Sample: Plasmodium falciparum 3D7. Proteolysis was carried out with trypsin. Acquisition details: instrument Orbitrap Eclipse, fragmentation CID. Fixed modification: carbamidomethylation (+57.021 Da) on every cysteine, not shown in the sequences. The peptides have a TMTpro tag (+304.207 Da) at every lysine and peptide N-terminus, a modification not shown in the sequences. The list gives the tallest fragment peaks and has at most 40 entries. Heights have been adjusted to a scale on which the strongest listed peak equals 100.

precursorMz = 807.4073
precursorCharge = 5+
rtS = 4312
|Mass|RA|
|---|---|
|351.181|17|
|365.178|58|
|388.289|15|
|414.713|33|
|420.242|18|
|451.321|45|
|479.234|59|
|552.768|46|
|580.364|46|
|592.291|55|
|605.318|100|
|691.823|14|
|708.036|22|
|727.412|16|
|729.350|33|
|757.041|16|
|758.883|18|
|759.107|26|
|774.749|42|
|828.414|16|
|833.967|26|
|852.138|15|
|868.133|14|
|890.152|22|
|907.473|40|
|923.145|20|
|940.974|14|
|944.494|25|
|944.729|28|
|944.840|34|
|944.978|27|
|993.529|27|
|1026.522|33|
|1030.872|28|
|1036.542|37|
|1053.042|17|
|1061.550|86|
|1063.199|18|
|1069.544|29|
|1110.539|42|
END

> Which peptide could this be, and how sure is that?
DGDHVEFYNKPNEDNVS(ph)EKNEEK
Conf.: 99%
Close rivals: n/a

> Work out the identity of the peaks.
605.32 (b10+++) | 1061.55 (y13-H3PO4++) | 479.23 (b6++) | 365.18 (b4++) | 592.29 (b3) | 580.36 (y2) | 552.77 (b7++) | 451.32 (y1) | 1110.54 (y13++) | 907.47 (b10++) | 414.71 (b5++) | 729.35 (b4) | 833.97 (y9-H3PO4++) | 420.24 (b1) | 727.41 (y7-H3PO4++) | 757.04 (b14+++) | 828.41 (b5)